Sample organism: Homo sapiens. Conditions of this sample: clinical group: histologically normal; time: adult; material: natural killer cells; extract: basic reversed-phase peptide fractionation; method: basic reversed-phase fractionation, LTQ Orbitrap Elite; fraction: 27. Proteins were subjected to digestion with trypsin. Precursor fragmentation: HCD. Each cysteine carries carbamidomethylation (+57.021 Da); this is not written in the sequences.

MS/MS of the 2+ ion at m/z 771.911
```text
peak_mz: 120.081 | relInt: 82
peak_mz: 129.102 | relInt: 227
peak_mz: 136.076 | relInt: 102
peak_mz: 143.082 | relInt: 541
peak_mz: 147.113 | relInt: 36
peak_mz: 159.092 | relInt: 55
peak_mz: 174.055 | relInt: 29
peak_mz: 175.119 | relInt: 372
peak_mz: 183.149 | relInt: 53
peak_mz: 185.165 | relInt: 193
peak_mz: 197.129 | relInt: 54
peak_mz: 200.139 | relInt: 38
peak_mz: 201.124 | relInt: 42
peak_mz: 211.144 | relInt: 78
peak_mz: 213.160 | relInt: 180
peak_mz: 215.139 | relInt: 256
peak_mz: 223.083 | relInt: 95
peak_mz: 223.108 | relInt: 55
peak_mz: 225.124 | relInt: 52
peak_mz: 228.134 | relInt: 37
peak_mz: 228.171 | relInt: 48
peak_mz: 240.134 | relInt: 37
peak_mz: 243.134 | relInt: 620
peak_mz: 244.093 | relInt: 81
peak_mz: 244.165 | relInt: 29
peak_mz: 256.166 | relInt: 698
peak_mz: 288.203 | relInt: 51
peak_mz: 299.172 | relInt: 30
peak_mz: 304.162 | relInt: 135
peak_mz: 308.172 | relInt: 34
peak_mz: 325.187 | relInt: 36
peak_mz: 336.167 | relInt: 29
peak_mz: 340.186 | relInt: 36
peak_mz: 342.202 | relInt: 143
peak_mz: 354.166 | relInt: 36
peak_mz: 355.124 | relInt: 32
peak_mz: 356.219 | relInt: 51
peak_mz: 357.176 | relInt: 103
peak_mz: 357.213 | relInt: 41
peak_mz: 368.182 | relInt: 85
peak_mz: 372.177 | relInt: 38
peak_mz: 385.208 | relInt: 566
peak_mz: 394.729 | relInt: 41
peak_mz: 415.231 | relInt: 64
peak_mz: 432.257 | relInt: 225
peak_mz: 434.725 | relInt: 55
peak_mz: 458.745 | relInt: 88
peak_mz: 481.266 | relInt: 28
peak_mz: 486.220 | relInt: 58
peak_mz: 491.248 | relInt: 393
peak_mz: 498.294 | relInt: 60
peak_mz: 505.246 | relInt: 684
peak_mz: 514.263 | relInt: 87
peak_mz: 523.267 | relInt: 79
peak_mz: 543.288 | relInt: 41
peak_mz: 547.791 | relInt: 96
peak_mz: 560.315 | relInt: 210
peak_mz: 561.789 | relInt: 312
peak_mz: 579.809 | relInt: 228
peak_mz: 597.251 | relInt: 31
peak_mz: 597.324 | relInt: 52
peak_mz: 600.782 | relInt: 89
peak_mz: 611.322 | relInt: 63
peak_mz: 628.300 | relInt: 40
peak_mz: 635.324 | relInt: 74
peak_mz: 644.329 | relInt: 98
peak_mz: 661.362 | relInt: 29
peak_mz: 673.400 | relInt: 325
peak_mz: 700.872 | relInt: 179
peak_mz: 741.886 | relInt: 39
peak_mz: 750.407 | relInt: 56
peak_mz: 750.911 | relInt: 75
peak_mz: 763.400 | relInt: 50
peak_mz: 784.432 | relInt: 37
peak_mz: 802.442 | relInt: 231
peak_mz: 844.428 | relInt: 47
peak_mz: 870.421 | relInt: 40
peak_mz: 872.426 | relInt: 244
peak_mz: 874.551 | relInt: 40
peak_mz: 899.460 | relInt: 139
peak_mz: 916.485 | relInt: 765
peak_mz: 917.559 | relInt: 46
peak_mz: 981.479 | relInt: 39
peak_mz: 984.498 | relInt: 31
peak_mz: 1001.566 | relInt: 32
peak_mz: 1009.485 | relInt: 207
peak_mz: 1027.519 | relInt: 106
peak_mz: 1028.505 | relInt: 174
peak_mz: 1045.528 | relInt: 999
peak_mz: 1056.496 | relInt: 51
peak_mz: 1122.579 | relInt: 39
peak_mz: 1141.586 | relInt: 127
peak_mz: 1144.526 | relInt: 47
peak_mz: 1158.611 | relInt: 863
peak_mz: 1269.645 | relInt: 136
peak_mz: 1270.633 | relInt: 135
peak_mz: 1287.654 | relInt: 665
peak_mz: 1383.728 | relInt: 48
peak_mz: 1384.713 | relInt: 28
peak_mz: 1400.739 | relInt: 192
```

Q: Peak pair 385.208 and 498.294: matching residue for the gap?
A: A difference of 113.086 is observed; it matches leucine or isoleucine (L/I), residue mass 113.084.

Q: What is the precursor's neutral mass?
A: First m/z − 1.00728, then × 2: 1541.807 Da.

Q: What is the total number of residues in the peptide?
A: It contains 12 residues.

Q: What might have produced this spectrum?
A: (+43.01)-VLELENELQKER, near certain, 99%

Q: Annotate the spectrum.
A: 143.082 is b1 | 175.119 is y1 | 215.139 is int LE-CO | 225.124 is int LE-H2O | 228.171 is a2 | 243.134 is int LE | 244.093 is int EN | 256.166 is b2 | 304.162 is y2 | 354.166 is int ELE-H2O | 356.219 is int LEL | 357.176 is int LEN | 357.213 is a3 | 372.177 is int ELE | 385.208 is b3 | 415.231 is y3-NH3 | 432.257 is y3 | 458.745 is y7(2+) | 486.220 is int ELEN | 498.294 is b4 | 514.263 is y8-H2O(2+) | 523.267 is y8(2+) | 543.288 is y4-NH3 | 560.315 is y4 | 579.809 is y9(2+) | 611.322 is b10-H2O(2+) | 635.324 is y10-H2O(2+) | 644.329 is y10(2+) | 673.400 is y5 | 700.872 is y11(2+) | 763.400 is p-NH3(2+) | 784.432 is y6-H2O | 802.442 is y6 | 870.421 is b7 | 899.460 is y7-NH3 | 916.485 is y7 | 1027.519 is y8-H2O | 1028.505 is y8-NH3 | 1045.528 is y8 | 1141.586 is y9-NH3 | 1158.611 is y9 | 1269.645 is y10-H2O | 1270.633 is y10-NH3 | 1287.654 is y10 | 1400.739 is y11

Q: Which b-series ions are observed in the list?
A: b1, b2, b3, b4 and b7.

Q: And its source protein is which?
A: Huntingtin-interacting protein 1 (HIP1, O00291), residues 987 to 998.